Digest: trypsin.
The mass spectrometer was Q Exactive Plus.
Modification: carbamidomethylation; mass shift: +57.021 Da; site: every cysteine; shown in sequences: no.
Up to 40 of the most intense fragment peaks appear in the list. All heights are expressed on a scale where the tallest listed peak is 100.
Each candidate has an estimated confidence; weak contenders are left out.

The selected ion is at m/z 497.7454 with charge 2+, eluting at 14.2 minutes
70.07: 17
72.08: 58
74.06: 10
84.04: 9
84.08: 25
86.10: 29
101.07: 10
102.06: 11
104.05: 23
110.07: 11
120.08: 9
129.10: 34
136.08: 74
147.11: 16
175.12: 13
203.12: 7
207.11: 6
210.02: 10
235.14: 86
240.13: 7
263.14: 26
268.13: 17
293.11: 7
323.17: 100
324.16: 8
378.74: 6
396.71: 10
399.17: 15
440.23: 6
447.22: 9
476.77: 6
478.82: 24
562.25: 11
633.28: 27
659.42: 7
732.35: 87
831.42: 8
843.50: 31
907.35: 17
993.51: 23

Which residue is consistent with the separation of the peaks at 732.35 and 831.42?
gap=99.07; residue=valine (V); residue mass=99.07

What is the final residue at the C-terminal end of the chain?
K (lysine).

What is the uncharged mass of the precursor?
Taking the proton mass 1.00728 off the m/z and then multiplying by 2 gives 993.476 Da.

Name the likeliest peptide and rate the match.
YVVADNGEK (confidence 99%)

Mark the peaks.
732.35 = y7, 235.14 = a2, 136.08 = immonium Y, 72.08 = immonium V, 129.10 = y1-18, 633.28 = y6, 263.14 = b2, 84.08 = immonium K-17, 147.11 = y1, 562.25 = y5, 102.06 = immonium E, 447.22 = y4, 84.04 = immonium E-18, 831.42 = y8

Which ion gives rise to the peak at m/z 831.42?
You are looking at y8 at m/z 831.42, which corresponds to the last 8 residues (VVADNGEK), charge 1+.

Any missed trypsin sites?
The peptide contains none.

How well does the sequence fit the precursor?
The error is -0.5 ppm relative to the theoretical m/z of 497.7456.

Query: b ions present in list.
b2.